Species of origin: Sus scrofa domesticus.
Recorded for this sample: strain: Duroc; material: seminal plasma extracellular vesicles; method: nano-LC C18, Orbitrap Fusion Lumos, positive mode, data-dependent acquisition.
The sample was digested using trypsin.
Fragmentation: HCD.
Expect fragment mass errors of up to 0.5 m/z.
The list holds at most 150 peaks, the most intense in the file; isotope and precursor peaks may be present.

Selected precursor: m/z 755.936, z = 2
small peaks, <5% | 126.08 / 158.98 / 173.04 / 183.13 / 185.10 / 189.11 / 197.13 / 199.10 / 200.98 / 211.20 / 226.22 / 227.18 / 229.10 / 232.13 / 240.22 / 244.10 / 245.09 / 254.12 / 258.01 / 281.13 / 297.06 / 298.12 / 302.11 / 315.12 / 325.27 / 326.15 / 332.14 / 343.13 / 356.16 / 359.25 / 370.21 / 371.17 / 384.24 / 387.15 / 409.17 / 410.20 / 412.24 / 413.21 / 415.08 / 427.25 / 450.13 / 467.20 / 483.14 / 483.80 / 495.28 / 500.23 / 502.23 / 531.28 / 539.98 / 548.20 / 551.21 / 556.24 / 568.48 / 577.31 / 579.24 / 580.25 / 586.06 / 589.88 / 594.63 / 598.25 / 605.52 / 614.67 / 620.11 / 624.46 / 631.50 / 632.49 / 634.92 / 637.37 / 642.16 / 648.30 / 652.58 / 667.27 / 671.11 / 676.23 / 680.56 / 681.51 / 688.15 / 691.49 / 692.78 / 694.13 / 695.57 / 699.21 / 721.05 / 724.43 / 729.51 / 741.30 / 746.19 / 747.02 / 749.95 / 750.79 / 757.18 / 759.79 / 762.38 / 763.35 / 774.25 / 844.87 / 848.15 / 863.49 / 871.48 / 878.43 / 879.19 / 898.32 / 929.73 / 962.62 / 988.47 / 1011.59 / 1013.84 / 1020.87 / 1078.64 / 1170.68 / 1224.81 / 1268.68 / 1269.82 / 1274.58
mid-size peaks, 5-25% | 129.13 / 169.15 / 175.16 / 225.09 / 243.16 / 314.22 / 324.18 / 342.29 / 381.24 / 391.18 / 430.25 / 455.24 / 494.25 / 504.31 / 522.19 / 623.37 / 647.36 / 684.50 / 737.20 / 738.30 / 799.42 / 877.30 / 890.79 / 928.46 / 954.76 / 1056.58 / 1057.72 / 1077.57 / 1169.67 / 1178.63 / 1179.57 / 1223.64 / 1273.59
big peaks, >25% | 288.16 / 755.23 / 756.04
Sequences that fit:
1) GGKVLKEDALPDLR	secure, 99%
Explained intensity: 22%
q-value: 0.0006
Protein: Basigin (BSG, A0A0B8RT65)
Measured neutral mass: 1509.857 Da
Matched peaks: [(175.16, "y_1"), (225.09, "b_3-H2O"), (243.16, "b_3"), (288.16, "y_2"), (314.22, "a_4"), (324.18, "b_4-H2O"), (342.29, "b_4"), (455.24, "b_5"), (500.23, "y_4"), (684.50, "y_6"), (747.02, "precursor-H2O^2"), (799.42, "y_7"), (928.46, "y_8"), (1011.59, "b_10"), (1056.58, "y_9"), (1057.72, "y_9 13C"), (1169.67, "y_10"), (1170.68, "y_10 13C"), (1223.64, "b_12"), (1224.81, "b_12 13C"), (1268.68, "y_11")]